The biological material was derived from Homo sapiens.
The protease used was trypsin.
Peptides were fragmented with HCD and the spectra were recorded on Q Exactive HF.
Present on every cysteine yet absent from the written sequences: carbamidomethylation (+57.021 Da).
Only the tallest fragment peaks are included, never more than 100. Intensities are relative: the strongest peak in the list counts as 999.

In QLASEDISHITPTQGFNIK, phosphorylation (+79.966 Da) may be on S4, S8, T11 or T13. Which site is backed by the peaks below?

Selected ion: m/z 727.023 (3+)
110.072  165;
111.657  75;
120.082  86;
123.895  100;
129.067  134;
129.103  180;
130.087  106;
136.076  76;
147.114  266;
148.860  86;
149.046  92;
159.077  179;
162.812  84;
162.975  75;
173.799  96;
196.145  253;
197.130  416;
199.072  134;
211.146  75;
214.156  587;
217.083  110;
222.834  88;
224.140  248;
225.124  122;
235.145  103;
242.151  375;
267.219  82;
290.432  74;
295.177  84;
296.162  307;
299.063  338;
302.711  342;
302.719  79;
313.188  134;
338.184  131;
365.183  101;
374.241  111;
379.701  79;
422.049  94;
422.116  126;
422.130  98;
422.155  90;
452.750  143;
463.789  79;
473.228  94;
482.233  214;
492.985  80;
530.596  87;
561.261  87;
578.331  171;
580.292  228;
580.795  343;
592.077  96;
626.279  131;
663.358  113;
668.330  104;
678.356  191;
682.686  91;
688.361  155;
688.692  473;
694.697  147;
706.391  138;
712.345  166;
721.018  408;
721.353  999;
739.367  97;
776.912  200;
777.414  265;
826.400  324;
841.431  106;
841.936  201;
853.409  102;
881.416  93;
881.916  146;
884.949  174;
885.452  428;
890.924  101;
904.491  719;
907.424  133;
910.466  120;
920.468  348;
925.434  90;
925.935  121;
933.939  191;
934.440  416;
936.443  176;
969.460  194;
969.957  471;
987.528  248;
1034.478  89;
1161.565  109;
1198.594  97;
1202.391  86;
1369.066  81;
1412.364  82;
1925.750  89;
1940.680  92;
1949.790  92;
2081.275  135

A modification at T11 accounts for y8^2 at 452.750 and y8 at 904.491, whereas one at T13 does not. The evidence from y11^2 at 668.330 and y10 at 1198.594 fits T11 and not S8. A modification at T11 accounts for y11^2 at 668.330 and y10 at 1198.594, whereas one at S4 does not. It sits on T11: QLASEDISHIT[Phospho]PTQGFNIK.

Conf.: probable
Explained peaks: 721.353 is precursor-17^3; 904.491 is y8; 214.156 is a2; 934.440 is y16^2 isotope; 721.018 is precursor-18^3; 242.151 is b2; 920.468 is y17-98^2; 826.400 is b8-18; 296.162 is b3-17; 147.114 is y1; 777.414 is y14-98^2 isotope; 224.140 is b2-18; 987.528 is y9-98; 482.233 is b9-18^2; 841.936 is y15-98^2 isotope; 776.912 is y14-98^2; 969.460 is y17^2; 933.939 is y16^2; 129.103 is y1-18; 159.077 is int AS; 884.949 is y16-98^2; 578.331 is y5; 110.072 is H immonium; 881.916 is y15-17^2; 452.750 is y8^2; 706.391 is y6; 313.188 is b3; 199.072 is int SE-18; 626.279 is b6-18; 338.184 is int ISH; 225.124 is b2-17; 925.935 is y16-17^2 isotope; 374.241 is y3; 217.083 is int SE; 841.431 is y15-98^2; 130.087 is y1-17; 668.330 is y11^2; 1198.594 is y10; 739.367 is b7-18; 881.416 is y15-18^2; 925.434 is y16-17^2; 120.082 is F immonium; 295.177 is b3-18